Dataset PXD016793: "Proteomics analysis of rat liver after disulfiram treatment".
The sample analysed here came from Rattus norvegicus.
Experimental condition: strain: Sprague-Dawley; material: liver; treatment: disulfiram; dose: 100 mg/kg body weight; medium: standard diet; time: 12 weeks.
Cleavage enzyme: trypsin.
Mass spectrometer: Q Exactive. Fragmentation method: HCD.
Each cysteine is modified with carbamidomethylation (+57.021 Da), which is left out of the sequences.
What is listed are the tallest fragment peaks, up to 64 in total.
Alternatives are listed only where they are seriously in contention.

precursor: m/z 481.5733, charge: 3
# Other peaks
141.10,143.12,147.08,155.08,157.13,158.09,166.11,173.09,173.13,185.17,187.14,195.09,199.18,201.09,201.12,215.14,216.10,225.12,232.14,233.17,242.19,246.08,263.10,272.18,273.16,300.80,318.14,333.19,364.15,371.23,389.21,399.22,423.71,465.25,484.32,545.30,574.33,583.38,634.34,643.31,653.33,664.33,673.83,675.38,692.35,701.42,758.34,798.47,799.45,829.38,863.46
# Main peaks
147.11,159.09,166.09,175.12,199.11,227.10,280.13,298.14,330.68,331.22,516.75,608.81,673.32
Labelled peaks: 158.09 y1-NH3; 159.09 imm. W; 166.11 y2^2+; 173.09 int. EA-CO; 175.12 y1; 199.11 a2; 201.09 int. EA; 227.10 b2; 273.16 y4^2+; 280.13 b3-H2O; 298.14 b3; 330.68 y5^2+; 331.22 y2; 423.71 y7^2+; 516.75 y8^2+; 608.81 y10^2+; 643.31 y5-NH3; 664.33 y11-H2O^2+; 758.34 y6-NH3; 829.38 y7-NH3
Interpretation: PEAIWADDVDRR (prob. 0.99)
Molecular formula: C62H95N19O21
Bonds covered: 8 of 11
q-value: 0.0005
Protein match: Pyruvate kinase PKLR (Pklr, P12928)
Organism: Rattus norvegicus
Neutral mass: 1441.698 Da
Peptide ends: one end was not made by the enzyme
Order not fixed by the main ion series: P1-E2, A6-D7, V9-D10